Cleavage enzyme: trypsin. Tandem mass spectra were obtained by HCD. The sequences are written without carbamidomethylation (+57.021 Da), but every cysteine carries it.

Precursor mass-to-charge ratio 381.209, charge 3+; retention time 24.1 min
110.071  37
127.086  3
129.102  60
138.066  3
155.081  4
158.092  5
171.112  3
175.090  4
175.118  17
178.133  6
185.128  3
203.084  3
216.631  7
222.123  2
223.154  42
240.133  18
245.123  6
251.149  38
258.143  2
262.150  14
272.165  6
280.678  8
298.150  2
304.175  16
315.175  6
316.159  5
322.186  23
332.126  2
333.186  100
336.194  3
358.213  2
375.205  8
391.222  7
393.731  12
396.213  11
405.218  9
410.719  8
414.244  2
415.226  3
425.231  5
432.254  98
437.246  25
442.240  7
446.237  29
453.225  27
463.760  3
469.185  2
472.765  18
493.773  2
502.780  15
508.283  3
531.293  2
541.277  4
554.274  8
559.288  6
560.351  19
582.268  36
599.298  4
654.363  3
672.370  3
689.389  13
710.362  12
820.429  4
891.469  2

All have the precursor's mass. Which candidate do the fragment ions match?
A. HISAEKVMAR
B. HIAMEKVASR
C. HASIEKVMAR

B fits best.

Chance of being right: 99%
Fragment matches: 110.071 = Imm-H; 158.092 = y_1-17; 171.112 = VA internal; 175.090 = AM-28 internal; 175.118 = y_1; 185.128 = IA internal; 203.084 = AM internal; 216.631 = y_4(2+); 223.154 = a_2; 240.133 = EK-18 internal; 245.123 = y_2-17; 251.149 = b_2; 258.143 = EK internal; 262.150 = y_2; 272.165 = y_5-17(2+); 280.678 = y_5(2+); 304.175 = b_3-18; 315.175 = y_3-18; 316.159 = y_3-17; 322.186 = b_3; 332.126 = AME internal; 333.186 = y_3; 336.194 = y_6-18(2+); 375.205 = parent-18(3+); 396.213 = b_7-18(2+); 405.218 = b_7(2+); 410.719 = y_7(2+); 414.244 = y_4-18; 415.226 = y_4-17; 425.231 = a_4; 432.254 = y_4; 446.237 = y_8(2+); 453.225 = b_4; 493.773 = y_9-18(2+); 502.780 = y_9(2+); 554.274 = a_5; 560.351 = y_5; 582.268 = b_5; 672.370 = y_6-17; 689.389 = y_6; 710.362 = b_6; 820.429 = y_7; 891.469 = y_8